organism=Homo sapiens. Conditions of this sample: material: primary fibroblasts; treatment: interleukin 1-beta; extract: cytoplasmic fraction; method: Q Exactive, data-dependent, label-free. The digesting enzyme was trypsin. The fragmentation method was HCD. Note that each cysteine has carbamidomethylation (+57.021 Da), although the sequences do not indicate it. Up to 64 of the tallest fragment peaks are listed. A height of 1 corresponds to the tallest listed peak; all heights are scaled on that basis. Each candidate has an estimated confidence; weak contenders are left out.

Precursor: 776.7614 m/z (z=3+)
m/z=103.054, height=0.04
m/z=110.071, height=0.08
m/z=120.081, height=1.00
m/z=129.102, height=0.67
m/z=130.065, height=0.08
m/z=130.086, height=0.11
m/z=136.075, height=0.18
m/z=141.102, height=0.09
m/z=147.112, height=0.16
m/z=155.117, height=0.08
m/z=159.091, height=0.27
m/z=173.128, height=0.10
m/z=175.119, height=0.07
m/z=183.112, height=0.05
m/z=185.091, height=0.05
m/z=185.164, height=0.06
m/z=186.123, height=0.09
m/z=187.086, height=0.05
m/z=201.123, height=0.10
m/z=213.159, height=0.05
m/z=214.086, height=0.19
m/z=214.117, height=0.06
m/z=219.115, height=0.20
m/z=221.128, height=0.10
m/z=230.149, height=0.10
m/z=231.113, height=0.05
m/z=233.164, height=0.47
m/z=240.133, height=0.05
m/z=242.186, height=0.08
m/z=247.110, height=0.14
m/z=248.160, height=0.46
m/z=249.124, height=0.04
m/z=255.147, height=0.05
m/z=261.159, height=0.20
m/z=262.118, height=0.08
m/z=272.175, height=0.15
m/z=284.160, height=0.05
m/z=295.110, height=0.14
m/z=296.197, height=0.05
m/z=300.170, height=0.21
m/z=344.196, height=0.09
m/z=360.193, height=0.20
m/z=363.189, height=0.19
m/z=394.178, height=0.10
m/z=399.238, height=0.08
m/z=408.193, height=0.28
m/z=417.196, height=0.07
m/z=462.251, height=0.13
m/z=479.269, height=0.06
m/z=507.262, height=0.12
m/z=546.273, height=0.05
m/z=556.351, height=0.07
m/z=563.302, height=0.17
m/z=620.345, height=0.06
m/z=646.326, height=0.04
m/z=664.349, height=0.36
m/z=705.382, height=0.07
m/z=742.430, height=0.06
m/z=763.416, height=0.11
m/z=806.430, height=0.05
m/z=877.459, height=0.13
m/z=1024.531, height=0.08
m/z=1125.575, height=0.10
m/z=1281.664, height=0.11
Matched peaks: 147.11 [y1] | 248.16 [y2] | 363.19 [y3] | 462.25 [y4] | 563.30 [y5] | 664.35 [y6] | 763.42 [y7] | 877.46 [y8] | 1024.53 [y9] | 1125.58 [y10] | 1281.66 [y12] | 705.38 [y13^2+] | 261.16 [b2] | 408.19 [b3] | 507.26 [b4] | 620.35 [b5] | 806.43 [b6] | 129.10 [y1-18] | 130.09 [y1-17] | 230.15 [y2-18] | 546.27 [y5-17] | 344.20 [b3-64] | 556.35 [b5-64] | 742.43 [b6-64] | 233.16 [a2] | 479.27 [a4] | 173.13 [VT-28 internal] | 183.11 [VT-18 internal] | 185.16 [VL-28 internal] | 186.12 [KG internal] | 201.12 [VT internal] | 213.16 [VL internal] | 214.12 [NV internal] | 219.12 [M[Oxidation]V-28 internal] | 221.13 [TF-28 internal] | 231.11 [TF-18 internal] | 242.19 [LK internal] | 247.11 [M[Oxidation]V internal] | 249.12 [TF internal] | 262.12 [FN internal] | 272.18 [LW-28 internal] | 295.11 [FM[Oxidation] internal] | 300.17 [LW internal] | 360.19 [M[Oxidation]VL internal] | 394.18 [FM[Oxidation]V internal] | 399.24 [VLW internal] | 417.20 [TTVD internal] | 120.08 [immonium F] | 159.09 [immonium W]
Best match: LFM[Oxidation]VLWLKGVTFNVTTVDTK
Probability correct: 0.99
Calculated mass: 2327.2599 Da
Error: +1.0 ppm
Intensity explained: 87%
Species: Homo sapiens
Stretches of unproven order: L1-F2, G9-V10